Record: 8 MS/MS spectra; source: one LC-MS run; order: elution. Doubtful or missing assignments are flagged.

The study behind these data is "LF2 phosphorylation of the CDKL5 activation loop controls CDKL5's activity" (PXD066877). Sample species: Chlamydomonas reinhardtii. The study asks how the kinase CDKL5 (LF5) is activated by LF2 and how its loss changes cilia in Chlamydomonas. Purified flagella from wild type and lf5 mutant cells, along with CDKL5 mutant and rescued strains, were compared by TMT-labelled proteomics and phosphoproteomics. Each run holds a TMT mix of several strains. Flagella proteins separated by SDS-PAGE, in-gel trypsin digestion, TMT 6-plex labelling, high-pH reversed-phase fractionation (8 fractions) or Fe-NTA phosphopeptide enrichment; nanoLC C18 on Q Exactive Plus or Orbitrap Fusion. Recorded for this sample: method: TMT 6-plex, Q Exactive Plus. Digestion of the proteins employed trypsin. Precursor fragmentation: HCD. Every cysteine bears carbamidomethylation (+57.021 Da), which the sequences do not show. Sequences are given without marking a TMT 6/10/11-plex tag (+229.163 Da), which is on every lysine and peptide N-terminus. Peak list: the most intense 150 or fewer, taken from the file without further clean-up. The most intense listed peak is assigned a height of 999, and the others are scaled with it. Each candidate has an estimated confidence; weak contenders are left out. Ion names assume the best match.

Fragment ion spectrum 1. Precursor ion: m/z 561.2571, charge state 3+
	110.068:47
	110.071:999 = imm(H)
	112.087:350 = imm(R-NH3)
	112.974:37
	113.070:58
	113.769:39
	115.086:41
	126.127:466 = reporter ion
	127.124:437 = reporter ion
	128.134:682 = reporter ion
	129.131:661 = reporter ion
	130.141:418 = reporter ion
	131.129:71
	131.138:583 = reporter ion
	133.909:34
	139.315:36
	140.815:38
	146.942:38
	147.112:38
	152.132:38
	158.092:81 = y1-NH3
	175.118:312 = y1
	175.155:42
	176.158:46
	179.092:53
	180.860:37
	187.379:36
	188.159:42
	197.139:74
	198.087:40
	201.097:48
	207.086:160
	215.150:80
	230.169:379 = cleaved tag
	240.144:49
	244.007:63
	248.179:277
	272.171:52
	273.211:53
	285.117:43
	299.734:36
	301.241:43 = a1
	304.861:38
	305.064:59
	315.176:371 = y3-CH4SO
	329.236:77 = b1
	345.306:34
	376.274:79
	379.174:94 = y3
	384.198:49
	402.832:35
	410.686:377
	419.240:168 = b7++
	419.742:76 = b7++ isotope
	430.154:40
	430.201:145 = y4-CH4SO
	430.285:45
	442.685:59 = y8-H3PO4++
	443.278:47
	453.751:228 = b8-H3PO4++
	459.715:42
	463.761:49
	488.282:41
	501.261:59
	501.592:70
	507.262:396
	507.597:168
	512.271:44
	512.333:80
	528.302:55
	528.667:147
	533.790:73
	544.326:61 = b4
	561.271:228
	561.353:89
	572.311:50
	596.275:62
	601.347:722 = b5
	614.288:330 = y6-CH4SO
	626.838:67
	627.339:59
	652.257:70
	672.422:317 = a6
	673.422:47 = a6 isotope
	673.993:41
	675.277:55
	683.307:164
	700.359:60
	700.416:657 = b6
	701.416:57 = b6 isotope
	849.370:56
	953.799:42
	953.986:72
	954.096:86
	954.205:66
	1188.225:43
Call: VASGGVHS(+79.97)PSN(+0.98)GM(+15.99)R
Est. probability: 30%

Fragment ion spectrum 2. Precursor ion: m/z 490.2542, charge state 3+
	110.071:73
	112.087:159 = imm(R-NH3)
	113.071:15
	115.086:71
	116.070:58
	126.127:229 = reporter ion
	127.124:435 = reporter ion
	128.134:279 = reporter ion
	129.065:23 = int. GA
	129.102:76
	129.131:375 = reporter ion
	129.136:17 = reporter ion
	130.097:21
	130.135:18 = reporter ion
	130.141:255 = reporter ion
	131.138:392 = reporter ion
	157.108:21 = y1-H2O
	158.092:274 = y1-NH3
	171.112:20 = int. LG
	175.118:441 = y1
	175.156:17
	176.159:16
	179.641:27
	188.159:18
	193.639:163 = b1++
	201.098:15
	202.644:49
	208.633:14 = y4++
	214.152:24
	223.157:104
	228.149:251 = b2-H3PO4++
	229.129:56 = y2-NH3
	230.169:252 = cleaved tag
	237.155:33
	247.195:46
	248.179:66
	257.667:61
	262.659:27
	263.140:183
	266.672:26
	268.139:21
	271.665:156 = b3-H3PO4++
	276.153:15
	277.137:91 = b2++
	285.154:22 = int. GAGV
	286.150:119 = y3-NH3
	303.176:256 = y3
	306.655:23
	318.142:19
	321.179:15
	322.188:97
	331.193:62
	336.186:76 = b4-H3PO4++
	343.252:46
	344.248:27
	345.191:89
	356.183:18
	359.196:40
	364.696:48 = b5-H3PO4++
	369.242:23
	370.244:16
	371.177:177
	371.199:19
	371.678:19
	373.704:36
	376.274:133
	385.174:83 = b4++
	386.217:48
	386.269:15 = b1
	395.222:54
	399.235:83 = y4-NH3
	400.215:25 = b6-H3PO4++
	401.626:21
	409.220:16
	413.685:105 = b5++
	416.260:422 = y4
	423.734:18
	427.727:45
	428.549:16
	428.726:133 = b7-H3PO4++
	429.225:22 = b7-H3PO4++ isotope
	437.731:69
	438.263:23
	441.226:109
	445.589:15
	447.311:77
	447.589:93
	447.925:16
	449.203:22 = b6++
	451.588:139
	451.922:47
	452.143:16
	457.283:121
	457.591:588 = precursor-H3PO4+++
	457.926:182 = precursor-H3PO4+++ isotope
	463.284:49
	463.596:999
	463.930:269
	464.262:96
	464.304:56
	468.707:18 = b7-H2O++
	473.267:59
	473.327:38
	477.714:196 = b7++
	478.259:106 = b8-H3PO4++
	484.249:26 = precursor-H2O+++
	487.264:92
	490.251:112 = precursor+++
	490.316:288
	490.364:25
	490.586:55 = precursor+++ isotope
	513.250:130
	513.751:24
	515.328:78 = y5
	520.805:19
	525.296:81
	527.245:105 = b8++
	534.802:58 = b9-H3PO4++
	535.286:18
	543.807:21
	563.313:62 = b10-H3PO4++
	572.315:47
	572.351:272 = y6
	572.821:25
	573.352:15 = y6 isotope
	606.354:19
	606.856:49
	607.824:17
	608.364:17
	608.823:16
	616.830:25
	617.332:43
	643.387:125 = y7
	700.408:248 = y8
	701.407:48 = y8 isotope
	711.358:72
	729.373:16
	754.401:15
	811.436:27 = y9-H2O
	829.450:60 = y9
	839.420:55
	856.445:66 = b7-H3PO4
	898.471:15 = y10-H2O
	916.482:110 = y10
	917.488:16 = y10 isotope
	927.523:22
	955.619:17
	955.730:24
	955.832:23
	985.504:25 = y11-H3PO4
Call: RS(+79.97)SEGAGVLGAR
Est. probability: 95%
PTMs: phosphorylation on S2
Calculated mass: 1467.7398 Da
Backbone bonds with an ion: 10 of 11
Protein match: PLAT domain-containing protein (CHLRE_03g166800v5, A0A2K3DWS6)
Organism: Chlamydomonas reinhardtii

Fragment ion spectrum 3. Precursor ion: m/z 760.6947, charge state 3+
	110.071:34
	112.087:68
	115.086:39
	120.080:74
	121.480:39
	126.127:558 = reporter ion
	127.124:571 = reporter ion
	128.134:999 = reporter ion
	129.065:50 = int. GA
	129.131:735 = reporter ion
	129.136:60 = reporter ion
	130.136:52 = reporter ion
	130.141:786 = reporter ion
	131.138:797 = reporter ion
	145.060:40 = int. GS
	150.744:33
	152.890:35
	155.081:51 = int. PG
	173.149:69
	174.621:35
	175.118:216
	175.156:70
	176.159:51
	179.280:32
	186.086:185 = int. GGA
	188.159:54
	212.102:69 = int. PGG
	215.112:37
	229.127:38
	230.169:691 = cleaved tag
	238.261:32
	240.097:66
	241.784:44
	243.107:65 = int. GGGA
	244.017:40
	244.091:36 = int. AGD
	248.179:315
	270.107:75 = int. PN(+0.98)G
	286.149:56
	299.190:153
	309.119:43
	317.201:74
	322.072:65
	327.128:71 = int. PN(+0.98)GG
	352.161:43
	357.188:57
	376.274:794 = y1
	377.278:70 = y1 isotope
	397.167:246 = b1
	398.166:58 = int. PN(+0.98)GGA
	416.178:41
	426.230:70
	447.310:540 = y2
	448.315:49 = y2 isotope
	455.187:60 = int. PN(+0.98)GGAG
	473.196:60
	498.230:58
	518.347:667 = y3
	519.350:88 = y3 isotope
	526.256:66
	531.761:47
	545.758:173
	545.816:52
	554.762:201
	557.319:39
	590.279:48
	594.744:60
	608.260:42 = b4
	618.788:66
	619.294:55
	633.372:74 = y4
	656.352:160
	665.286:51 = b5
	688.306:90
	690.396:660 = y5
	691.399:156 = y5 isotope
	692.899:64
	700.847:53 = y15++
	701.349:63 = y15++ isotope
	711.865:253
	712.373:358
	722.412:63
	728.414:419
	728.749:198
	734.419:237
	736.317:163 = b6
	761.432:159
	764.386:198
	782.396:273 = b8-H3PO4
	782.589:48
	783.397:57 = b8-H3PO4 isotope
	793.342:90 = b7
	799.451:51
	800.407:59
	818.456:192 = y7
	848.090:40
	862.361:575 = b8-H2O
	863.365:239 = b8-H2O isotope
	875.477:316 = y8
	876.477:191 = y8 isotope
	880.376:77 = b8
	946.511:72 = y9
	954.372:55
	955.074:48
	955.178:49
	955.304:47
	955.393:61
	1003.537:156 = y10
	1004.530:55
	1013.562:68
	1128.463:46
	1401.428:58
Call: S(+79.97)PGGGAGSPN(+0.98)GGAGAGGAGDAAK
Est. probability: 90%
PTMs: phosphorylation on S1 and deamidation on N10
Calculated mass: 2279.0585 Da
Backbone bonds with an ion: 15 of 22
Protein match: Uncharacterized protein (CHLRE_08g367250v5, A0A2K3DGY1)
Organism: Chlamydomonas reinhardtii

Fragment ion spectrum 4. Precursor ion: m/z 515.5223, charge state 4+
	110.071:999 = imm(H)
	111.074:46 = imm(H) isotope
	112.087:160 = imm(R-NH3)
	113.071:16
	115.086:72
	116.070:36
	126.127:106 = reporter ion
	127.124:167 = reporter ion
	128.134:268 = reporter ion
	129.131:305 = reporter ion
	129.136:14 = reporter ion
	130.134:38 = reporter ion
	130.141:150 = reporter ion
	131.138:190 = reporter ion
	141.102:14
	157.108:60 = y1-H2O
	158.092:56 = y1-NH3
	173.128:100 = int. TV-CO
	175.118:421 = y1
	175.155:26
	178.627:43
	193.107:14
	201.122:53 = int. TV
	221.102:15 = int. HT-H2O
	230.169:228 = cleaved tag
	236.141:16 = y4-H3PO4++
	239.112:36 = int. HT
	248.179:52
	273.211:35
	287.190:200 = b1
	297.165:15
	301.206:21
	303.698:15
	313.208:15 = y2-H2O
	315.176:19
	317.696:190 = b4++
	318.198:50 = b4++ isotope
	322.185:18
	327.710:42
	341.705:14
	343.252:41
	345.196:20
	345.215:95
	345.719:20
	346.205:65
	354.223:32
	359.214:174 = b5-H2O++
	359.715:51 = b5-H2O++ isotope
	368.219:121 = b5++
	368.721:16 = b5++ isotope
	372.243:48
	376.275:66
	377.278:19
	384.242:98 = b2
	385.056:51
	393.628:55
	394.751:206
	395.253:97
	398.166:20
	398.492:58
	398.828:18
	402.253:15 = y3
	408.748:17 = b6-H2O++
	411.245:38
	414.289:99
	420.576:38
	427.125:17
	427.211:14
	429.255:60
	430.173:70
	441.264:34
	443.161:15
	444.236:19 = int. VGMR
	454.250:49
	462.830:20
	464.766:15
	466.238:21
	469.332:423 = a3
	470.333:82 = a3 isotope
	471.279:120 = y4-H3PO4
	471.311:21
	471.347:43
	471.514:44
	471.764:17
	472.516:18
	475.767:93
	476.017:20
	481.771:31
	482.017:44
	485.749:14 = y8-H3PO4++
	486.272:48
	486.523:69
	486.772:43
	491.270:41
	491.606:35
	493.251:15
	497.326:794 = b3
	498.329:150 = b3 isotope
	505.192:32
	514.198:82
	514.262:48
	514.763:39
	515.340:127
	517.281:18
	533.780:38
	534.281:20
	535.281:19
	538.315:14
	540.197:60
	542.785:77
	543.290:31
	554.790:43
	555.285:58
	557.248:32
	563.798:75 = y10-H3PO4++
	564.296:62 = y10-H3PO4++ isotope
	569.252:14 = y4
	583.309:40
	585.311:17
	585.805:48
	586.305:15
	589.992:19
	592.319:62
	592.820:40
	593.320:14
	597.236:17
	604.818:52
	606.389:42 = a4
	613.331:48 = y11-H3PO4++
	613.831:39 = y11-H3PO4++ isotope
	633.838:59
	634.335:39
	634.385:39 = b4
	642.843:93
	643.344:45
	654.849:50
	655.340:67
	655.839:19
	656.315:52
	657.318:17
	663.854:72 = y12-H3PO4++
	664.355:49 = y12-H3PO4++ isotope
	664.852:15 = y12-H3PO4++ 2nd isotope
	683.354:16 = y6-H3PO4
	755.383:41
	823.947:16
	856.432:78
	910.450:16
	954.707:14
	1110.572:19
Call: GPLHTVVGMRPDS(+79.97)ARR via the M+1 peak
Est. probability: 99%
PTMs: phosphorylation on S13
Calculated mass: 2057.0557 Da
Backbone bonds with an ion: 8 of 15
Protein match: EF-hand domain-containing protein (CHLRE_03g202600v5, A0A2K3DZA1)
Organism: Chlamydomonas reinhardtii

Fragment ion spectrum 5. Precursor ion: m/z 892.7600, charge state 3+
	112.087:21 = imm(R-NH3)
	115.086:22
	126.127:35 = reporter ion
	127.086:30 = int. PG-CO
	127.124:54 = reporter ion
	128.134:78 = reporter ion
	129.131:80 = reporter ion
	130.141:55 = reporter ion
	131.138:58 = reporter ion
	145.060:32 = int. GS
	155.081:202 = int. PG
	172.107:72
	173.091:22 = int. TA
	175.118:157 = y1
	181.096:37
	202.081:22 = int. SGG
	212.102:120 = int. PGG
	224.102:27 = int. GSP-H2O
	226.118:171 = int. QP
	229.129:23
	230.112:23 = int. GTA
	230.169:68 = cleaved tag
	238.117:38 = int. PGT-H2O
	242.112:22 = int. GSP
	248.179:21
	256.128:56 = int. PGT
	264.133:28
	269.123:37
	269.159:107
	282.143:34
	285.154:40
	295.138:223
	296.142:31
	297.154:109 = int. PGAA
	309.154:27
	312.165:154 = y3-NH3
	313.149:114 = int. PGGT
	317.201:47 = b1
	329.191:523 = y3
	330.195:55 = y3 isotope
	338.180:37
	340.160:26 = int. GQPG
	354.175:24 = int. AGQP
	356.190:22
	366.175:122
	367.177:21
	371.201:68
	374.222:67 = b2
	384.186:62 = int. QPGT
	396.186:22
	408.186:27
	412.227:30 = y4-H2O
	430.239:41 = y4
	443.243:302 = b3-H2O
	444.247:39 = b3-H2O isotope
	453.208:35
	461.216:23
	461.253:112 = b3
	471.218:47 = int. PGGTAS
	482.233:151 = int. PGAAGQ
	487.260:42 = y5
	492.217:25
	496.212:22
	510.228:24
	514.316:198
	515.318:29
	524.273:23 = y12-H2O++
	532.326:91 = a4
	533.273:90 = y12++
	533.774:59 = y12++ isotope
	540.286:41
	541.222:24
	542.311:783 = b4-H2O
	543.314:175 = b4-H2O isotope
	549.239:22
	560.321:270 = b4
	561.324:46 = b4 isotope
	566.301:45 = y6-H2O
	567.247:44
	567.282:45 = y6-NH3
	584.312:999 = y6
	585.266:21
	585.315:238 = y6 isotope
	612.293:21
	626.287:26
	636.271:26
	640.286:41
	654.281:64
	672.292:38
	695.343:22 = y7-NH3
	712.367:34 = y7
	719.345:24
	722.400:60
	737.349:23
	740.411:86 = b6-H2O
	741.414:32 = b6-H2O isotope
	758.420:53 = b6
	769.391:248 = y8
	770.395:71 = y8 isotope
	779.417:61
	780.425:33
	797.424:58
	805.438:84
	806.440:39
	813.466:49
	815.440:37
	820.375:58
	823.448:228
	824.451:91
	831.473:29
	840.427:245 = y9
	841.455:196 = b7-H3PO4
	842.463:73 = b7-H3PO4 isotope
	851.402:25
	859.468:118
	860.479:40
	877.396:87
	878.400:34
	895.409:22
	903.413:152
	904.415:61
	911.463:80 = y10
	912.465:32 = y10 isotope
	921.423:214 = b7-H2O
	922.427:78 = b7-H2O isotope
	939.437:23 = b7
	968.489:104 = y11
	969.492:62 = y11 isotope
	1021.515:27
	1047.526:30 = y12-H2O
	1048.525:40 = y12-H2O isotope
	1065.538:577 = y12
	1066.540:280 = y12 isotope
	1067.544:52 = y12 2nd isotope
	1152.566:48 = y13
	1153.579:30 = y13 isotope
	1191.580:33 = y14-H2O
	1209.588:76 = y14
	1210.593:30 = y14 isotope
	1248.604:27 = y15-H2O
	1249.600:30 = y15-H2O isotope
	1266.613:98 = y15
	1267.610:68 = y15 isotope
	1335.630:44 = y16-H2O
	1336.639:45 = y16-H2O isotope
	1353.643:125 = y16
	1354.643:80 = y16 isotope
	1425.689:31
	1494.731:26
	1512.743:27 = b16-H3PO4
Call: SGSVPTT(+79.97)PGGTASGGSPGAAGQPGTPGR via the M+1 peak
Est. probability: 85%
Close rivals: SGS(+79.97)VPTTPGGTASGGSPGAAGQPGTPGR via the M+1 peak (confidence 10%)
Too few site-determining ions to place the modification firmly.
PTMs: phosphorylation on T7
Calculated mass: 2674.2551 Da
Backbone bonds with an ion: 21 of 27
Protein match: EF-hand domain-containing protein (CHLRE_06g306700v5, A0A2K3DRD3)
Organism: Chlamydomonas reinhardtii

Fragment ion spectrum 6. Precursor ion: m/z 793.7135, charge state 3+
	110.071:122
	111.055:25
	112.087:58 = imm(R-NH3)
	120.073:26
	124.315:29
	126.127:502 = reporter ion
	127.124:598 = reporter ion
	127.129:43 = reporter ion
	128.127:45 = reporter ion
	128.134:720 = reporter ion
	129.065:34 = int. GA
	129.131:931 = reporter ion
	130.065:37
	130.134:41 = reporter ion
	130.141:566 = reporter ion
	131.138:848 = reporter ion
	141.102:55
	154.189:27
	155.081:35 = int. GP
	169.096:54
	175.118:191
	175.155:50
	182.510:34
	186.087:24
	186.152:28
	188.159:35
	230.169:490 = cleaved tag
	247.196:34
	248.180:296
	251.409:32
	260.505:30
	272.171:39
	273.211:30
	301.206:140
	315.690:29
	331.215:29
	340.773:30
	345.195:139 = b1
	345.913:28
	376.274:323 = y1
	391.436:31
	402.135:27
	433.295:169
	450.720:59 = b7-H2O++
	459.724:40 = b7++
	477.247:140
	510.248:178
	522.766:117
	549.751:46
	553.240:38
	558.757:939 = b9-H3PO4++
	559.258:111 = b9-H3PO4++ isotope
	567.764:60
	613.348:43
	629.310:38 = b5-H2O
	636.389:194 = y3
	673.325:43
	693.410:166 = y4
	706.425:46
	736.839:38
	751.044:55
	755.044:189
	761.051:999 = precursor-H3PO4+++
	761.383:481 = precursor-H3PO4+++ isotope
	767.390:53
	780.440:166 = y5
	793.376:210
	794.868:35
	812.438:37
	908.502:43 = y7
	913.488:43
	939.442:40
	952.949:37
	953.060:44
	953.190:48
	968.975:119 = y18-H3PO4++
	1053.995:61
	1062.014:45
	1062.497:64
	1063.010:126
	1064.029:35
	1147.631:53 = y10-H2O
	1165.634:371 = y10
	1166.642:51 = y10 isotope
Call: DTGGSRDT(+79.97)N(+0.98)GSLGASGPYK
Est. probability: 80%

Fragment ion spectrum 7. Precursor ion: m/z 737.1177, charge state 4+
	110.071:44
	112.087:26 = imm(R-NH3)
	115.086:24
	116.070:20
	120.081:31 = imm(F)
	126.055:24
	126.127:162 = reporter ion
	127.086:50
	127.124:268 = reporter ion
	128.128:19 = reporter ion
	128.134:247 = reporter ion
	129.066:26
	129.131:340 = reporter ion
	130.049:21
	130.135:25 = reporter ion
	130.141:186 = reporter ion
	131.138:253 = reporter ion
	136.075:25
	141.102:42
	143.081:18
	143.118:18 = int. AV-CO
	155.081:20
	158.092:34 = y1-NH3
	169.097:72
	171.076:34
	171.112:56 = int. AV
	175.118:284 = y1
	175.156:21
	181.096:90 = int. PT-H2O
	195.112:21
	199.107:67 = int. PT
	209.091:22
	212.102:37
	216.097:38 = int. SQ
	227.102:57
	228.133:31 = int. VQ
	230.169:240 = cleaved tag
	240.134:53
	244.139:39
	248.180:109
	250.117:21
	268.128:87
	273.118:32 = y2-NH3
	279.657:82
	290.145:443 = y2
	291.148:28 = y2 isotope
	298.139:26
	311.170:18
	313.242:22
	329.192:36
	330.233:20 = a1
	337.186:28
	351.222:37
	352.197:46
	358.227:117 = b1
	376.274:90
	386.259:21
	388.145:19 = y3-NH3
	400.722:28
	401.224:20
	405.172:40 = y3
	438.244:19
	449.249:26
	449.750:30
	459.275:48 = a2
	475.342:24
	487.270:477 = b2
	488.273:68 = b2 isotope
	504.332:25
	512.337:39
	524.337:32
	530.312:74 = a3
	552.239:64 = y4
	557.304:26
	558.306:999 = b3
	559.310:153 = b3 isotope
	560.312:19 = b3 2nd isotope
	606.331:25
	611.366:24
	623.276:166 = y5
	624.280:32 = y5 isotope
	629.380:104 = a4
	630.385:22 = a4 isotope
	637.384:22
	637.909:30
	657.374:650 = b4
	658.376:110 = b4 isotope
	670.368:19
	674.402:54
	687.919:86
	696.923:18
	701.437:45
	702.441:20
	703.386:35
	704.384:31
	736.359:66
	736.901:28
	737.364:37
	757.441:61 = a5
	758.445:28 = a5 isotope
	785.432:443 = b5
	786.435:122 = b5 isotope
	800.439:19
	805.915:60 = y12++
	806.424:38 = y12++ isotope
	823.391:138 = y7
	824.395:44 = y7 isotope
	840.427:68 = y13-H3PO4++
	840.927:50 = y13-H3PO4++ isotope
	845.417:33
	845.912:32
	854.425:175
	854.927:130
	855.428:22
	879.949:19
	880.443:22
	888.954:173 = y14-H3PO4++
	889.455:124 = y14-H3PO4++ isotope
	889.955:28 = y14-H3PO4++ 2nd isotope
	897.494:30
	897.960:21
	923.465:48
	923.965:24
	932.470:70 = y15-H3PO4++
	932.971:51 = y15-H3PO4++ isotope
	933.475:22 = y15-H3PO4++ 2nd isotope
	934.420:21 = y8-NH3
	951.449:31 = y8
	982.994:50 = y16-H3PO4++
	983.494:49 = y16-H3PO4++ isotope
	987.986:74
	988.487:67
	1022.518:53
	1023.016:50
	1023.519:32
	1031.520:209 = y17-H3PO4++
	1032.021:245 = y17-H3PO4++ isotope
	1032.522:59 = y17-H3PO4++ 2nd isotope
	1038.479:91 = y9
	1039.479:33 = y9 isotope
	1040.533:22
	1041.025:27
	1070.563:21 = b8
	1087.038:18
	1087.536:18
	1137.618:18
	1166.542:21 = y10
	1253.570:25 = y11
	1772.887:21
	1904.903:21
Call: QEAVQPTSPS(+79.97)KSQSQSLAFDDR via the M+1 peak
Est. probability: 95%
PTMs: phosphorylation on S10
Calculated mass: 2943.4381 Da
Backbone bonds with an ion: 17 of 21
Protein match: Pyruvate kinase (CHLRE_05g234700v5, A0A2K3DST4)
Organism: Chlamydomonas reinhardtii

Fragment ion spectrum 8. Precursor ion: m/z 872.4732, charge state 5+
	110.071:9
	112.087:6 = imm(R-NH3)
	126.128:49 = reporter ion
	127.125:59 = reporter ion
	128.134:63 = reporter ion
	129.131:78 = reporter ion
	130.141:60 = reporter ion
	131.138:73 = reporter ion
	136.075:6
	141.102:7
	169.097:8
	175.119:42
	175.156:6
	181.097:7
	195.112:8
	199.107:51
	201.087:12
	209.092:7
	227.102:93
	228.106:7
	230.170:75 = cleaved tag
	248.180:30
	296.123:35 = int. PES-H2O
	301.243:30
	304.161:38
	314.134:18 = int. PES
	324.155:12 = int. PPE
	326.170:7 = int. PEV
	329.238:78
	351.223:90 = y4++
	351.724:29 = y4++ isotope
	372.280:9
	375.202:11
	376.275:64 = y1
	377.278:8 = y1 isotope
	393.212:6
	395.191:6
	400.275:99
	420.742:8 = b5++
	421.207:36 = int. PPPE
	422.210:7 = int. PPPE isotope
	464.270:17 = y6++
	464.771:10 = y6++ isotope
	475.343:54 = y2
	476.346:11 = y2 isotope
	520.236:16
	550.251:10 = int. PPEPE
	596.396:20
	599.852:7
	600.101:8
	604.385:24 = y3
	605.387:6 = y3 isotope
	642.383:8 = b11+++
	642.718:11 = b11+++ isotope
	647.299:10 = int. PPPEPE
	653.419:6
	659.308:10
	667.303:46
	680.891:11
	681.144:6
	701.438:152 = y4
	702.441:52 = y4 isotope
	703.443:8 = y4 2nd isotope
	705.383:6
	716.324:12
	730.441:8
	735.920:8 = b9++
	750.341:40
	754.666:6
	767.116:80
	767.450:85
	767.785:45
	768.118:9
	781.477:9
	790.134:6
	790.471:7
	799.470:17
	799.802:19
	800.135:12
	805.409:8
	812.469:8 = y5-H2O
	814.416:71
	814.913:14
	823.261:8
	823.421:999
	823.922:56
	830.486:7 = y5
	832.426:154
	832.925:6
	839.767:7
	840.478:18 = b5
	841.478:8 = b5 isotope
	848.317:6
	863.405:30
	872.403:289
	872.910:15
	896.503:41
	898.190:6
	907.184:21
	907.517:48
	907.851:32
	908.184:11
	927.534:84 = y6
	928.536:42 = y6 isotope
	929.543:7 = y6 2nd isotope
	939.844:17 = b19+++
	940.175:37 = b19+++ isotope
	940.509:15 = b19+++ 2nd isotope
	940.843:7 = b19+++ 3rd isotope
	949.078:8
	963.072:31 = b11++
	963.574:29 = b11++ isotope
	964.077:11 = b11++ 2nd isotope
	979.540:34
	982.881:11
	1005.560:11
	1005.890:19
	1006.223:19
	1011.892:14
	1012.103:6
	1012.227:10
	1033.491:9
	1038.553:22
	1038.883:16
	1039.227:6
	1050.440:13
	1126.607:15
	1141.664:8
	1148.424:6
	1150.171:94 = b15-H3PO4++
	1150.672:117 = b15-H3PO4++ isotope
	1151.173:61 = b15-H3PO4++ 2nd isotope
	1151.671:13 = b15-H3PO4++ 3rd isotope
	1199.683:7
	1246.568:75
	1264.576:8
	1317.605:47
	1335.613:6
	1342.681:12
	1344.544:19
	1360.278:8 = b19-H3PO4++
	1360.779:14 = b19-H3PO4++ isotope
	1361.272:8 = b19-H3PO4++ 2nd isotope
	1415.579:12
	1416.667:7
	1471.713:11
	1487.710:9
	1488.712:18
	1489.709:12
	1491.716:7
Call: LREPDEGSKPKPPPT(+79.97)PPPEPESVAEPEPEVK via the M+2 peak
Est. probability: 75%
Close rivals: LREPDEGS(+79.97)KPKPPPTPPPEPESVAEPEPEVK via the M+2 peak (confidence 5%); LREPDEGSKPKPPPTPPPEPES(+79.97)VAEPEPEVK via the M+2 peak (confidence 5%)
Too few site-determining ions to place the modification firmly.
Protein match: PF6 protein (CHLRE_10g434400v5, Q9ATK5)
Organism: Chlamydomonas reinhardtii